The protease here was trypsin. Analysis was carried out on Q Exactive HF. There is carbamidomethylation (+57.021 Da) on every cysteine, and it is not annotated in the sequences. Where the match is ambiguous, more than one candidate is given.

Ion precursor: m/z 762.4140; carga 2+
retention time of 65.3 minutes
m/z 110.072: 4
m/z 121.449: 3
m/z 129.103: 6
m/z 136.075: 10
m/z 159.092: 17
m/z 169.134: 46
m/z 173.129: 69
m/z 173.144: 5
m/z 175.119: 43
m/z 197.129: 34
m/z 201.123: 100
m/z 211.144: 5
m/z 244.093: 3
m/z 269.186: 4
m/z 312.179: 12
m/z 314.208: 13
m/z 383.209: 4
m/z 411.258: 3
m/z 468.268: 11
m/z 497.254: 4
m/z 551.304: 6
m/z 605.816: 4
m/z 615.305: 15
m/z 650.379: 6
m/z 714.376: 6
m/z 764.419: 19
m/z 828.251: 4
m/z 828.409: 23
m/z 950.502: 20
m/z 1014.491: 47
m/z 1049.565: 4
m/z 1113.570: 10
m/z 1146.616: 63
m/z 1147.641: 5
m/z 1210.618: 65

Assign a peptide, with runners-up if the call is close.
SLLPVWNVM(ox)GVHR
Estimated confidence: 0.99
Other contenders: none

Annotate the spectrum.
b2 201.123
a2 173.129
y10 1210.618
y10-64 1146.616
y8 1014.491
int. PV-28 169.134
y1 175.119
int. PV 197.129
y7 828.409
y8-64 950.502
y7-64 764.419
imm. W 159.092
y5 615.305
b3 314.208
y2 312.179
y4 468.268
b10 1113.570
y6 714.376
y6-64 650.379
y5-64 551.304
int. LP 211.144
imm. H 110.072
int. PVW 383.209
y10^2 605.816
y9-64 1049.565
int. PVWN 497.254
b4 411.258

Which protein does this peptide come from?
Coproheme decarboxylase (chdC, A0AAJ5VAJ6, Microbacterium maritypicum), residues 91 to 103 (shared; other genes: 1).